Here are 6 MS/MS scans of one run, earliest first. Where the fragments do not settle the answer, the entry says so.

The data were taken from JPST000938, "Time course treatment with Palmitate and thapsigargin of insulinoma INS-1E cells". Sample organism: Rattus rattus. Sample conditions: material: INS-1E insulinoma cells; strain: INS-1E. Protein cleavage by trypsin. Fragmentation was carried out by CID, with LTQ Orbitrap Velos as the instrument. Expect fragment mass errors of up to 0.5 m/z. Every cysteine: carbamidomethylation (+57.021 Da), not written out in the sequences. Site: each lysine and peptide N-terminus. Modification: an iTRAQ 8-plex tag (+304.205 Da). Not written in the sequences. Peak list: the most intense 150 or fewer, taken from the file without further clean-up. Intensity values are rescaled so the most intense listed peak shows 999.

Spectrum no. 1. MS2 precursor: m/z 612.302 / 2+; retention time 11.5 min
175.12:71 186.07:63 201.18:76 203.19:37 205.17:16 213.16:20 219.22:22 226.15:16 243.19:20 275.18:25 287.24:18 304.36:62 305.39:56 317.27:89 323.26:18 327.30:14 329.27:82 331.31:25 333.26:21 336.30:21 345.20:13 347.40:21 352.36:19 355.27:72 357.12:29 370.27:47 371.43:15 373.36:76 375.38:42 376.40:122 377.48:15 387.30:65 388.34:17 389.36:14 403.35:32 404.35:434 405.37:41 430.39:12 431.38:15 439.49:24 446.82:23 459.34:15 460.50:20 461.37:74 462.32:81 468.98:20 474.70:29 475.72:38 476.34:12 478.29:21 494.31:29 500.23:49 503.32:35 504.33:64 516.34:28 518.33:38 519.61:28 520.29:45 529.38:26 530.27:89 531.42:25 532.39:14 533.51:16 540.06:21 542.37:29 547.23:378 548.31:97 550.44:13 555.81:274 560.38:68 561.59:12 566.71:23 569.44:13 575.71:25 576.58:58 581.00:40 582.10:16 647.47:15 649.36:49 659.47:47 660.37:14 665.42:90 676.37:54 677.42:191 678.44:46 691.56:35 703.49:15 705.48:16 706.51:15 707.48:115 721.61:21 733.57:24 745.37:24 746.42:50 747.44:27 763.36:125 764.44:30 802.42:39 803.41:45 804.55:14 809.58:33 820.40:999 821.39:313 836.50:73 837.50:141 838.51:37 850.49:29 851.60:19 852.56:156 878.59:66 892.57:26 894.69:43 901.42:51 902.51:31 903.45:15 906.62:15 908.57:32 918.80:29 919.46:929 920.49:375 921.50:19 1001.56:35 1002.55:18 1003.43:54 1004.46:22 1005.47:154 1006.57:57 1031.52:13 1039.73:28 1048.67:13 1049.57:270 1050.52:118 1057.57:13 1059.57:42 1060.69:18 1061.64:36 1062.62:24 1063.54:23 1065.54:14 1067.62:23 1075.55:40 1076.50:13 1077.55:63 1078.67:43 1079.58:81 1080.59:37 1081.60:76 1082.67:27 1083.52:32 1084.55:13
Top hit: VGSECPDR
Probability: 0.95
Also possible: nothing close
Modifications: only the fixed ones
Fragment assignments:
  175.12 y1 +R
  387.30 y3 +PD
  547.23 y4 +C
  676.37 y5 +E
  763.36 y6 +S
  820.40 y7 +G
  404.35 b1 +V
  461.37 b2 +G
  677.42 b4 +SE
  837.50 b5 +C
  1049.57 b7 +PD
  370.27 y3-NH3
  745.37 y6-H2O
  802.42 y7-H2O
  376.40 a1
  530.27 y4-NH3 or b3-H2O
  371.43 y3-NH3 iso1
  388.34 y3 iso1
  405.37 b1 iso1
  678.44 b4 iso1
  764.44 y6 iso1
  821.39 y7 iso1
  838.51 b5 iso1
  1050.52 b7 iso1

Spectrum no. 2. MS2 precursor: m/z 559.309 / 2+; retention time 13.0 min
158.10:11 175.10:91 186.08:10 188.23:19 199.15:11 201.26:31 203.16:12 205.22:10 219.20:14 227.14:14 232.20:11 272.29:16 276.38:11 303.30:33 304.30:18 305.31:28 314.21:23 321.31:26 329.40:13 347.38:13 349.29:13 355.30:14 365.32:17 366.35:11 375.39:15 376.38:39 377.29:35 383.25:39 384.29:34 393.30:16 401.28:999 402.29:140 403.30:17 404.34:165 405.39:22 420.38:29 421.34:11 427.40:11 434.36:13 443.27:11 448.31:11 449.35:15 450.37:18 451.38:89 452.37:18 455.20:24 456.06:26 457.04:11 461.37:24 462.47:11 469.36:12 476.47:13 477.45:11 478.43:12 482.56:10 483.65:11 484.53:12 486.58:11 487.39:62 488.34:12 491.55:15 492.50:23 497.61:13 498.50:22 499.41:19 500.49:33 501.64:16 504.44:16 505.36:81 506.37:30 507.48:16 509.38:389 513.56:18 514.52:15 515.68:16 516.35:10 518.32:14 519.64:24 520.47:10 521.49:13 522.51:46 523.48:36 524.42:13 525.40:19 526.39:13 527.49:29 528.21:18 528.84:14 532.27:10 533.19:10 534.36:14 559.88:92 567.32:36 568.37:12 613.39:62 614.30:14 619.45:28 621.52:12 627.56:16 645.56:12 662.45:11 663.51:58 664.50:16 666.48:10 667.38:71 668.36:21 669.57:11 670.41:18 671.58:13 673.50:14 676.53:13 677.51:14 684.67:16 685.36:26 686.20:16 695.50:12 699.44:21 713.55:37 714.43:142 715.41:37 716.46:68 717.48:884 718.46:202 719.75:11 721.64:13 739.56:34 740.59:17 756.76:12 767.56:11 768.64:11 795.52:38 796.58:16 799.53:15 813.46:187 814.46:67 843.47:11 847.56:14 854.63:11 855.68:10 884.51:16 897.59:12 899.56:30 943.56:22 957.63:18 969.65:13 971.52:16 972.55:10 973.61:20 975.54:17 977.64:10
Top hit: VTPDPER
Probability: 0.70
Also possible: something unlisted (0.30)
Fragment assignments:
  175.10 y1 +R
  401.28 y3 +PE
  613.39 y5 +PD
  714.43 y6 +T
  404.34 b1 +V
  505.36 b2 +T
  717.48 b4 +PD
  943.56 b6 +PE
  383.25 y3-H2O
  487.39 b2-H2O
  699.44 b4-H2O
  376.38 a1
  402.29 y3 iso1
  405.39 b1 iso1
  488.34 b2-H2O iso1
  506.37 b2 iso1
  614.30 y5 iso1
  715.41 y6 iso1
  718.46 b4 iso1

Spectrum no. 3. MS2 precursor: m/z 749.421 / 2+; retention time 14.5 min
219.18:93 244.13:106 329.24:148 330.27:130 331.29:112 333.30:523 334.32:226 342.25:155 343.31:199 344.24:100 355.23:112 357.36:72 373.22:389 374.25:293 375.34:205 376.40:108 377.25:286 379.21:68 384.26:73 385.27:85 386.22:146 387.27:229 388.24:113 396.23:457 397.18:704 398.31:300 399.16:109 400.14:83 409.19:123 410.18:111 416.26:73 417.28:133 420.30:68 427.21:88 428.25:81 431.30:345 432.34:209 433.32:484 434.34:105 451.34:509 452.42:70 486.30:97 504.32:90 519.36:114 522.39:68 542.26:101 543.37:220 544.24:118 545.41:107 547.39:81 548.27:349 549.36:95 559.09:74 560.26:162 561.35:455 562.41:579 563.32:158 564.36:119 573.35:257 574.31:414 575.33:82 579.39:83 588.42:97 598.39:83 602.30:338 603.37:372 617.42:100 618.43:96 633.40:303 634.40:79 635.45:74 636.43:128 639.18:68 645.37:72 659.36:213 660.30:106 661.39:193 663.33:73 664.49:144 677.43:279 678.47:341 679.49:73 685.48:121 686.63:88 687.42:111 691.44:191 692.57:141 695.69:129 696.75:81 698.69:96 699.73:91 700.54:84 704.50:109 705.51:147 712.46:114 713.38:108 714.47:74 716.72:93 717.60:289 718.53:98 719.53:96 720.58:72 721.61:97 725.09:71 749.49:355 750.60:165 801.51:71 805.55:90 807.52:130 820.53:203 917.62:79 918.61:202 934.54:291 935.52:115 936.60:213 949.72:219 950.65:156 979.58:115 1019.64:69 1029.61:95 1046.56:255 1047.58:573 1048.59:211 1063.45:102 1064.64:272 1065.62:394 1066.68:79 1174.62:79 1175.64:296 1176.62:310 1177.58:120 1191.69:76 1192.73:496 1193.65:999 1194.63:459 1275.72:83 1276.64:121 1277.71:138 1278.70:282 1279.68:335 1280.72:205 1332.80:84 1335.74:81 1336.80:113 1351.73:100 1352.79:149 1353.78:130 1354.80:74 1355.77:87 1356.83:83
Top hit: QEEENIK
Probability: 0.90
Also possible: nothing close
Modifications: only the fixed ones
Fragment assignments:
  451.34 y1 +K
  678.47 y3 +NI
  807.52 y4 +E
  936.60 y5 +E
  1065.62 y6 +E
  433.32 b1 +Q
  562.41 b2 +E
  691.44 b3 +E
  820.53 b4 +E
  934.54 b5 +N
  1047.58 b6 +I
  547.39 y2-NH3
  918.61 y5-H2O
  663.33 a3
  1019.64 a6
  452.42 y1 iso1
  563.32 b2 iso1
  679.49 y3 iso1
  935.52 b5 iso1
  1066.68 y6 iso1

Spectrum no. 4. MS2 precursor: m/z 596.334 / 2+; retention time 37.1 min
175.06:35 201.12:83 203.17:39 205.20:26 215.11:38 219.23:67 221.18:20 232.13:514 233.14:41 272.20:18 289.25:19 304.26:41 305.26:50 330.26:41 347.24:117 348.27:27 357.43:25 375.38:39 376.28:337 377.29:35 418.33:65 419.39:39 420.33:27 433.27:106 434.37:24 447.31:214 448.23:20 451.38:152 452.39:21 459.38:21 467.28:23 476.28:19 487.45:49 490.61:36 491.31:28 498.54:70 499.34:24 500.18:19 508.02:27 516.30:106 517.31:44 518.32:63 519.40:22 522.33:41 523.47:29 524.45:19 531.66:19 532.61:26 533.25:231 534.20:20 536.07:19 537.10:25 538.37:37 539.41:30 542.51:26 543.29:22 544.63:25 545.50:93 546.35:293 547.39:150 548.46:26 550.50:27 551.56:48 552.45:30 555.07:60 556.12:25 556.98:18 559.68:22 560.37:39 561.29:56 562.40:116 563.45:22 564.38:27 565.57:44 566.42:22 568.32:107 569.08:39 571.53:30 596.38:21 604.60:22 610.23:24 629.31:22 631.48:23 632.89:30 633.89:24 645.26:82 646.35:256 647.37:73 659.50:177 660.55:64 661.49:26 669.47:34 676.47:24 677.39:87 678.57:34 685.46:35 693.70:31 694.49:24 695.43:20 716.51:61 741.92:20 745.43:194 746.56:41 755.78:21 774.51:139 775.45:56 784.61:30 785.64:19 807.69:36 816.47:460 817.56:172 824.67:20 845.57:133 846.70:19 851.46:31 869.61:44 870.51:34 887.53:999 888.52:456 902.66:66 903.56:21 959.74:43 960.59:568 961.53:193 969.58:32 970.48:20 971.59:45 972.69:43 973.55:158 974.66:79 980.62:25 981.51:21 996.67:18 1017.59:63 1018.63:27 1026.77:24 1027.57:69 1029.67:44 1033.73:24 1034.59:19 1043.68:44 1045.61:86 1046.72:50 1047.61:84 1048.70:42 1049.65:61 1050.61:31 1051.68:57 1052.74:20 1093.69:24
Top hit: LQLGGEDR
Probability: 0.85
Also possible: something unlisted (0.15)
Modifications: only the fixed ones
Fragment assignments:
  175.06 y1 +R
  533.25 y5
  646.35 y6 +L
  774.51 y7 +Q
  418.33 b1 +L
  546.35 b2 +Q
  659.50 b3 +L
  716.51 b4 +G
  902.66 b6 +GE
  1017.59 b7 +D
  516.30 y5-NH3
  629.31 y6-NH3
  631.48 a3
  517.31 y5-NH3 iso1
  534.20 y5 iso1
  647.37 y6 iso1
  660.55 b3 iso1
  775.45 y7 iso1
  903.56 b6 iso1
  1018.63 b7 iso1

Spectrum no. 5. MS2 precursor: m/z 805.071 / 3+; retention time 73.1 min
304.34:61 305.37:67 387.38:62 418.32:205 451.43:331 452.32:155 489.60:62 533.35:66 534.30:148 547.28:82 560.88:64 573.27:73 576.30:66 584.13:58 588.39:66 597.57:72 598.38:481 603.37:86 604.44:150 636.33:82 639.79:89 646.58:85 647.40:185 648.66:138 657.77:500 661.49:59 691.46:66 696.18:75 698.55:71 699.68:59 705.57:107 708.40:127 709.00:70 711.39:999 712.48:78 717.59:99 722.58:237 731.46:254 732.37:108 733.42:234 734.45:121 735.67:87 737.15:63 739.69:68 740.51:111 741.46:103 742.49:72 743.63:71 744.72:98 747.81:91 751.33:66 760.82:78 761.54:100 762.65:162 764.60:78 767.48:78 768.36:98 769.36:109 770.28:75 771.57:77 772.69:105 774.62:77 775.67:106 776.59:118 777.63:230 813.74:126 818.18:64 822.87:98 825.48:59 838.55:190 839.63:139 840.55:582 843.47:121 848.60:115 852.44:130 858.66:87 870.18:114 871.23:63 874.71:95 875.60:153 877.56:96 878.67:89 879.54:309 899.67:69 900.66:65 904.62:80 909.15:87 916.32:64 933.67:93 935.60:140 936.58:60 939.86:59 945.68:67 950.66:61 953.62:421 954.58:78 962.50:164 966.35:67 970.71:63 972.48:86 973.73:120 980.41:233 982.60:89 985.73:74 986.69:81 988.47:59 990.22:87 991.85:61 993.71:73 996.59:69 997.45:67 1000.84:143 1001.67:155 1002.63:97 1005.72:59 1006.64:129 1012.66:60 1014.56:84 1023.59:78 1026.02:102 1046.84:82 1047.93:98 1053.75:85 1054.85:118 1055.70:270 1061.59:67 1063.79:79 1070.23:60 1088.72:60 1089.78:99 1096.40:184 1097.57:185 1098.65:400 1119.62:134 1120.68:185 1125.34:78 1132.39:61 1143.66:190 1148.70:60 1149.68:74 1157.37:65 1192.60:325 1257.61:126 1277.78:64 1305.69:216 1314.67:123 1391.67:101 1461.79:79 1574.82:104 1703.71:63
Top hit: none found

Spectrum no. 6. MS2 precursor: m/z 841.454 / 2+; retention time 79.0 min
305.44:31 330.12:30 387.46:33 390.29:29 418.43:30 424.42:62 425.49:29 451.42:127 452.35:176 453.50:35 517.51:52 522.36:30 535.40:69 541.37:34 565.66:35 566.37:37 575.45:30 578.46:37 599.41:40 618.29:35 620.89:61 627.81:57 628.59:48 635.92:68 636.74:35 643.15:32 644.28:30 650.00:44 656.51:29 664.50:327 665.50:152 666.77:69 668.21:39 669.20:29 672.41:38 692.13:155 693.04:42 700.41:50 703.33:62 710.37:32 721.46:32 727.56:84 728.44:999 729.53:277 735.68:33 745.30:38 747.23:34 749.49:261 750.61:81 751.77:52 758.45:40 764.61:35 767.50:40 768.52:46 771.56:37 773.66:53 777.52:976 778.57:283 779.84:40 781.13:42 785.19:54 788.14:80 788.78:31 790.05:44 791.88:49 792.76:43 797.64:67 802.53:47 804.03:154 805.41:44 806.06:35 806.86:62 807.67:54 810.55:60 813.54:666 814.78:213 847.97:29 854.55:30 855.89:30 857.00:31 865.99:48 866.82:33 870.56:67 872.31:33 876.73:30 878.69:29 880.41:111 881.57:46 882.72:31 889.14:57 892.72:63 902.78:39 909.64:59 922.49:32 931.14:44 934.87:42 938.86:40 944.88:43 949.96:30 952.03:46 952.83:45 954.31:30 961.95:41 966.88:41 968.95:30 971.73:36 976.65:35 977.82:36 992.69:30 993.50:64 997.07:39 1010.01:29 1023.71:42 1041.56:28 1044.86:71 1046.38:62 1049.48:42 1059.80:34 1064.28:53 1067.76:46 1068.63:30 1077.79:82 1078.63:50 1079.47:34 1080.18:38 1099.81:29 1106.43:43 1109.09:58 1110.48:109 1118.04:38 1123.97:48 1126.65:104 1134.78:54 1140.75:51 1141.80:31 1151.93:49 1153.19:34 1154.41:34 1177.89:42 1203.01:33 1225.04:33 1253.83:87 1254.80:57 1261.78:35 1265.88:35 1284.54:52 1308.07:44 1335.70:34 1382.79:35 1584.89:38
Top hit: no confident match